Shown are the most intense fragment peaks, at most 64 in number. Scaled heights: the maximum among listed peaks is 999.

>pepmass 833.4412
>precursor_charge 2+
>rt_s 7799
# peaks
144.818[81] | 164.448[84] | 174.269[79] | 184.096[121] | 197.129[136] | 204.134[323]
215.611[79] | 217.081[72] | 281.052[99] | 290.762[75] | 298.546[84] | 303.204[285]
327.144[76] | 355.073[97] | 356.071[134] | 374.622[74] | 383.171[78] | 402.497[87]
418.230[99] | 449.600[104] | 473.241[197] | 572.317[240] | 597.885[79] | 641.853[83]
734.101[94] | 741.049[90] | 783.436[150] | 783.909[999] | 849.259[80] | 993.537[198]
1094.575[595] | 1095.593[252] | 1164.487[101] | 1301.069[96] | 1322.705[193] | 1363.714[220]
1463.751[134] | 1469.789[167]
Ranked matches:
#1 VPFK[Succinyl]TLDSFLDVGK - very high, 99%
Modifications: succinylation on K4
Formula: C78H120N16O24
Explained intensity: 52%
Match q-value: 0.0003
Protein match: Protein ATP11, mitochondrial (ATP11, P32453)
Position in protein: 118-131
Order not shown by the fragments: L6-L10, G13-K14
Annotated peaks: y2 at 204.134, y3 at 303.204, y4 at 418.230, y9 at 993.537, y10 at 1094.575, y11 at 1322.705, y13^2 at 783.909, b2 at 197.129, b4 at 572.317, int. PFK[Succinyl] at 473.241

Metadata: Sample organism: Saccharomyces cerevisiae. Experimental condition: material: mitochondria (mitoplasts); genotype: wild type; extract: anti-succinyllysine enrichment. Proteins were digested with trypsin. For these measurements the instrument was LTQ Orbitrap Elite and fragmentation was done by HCD.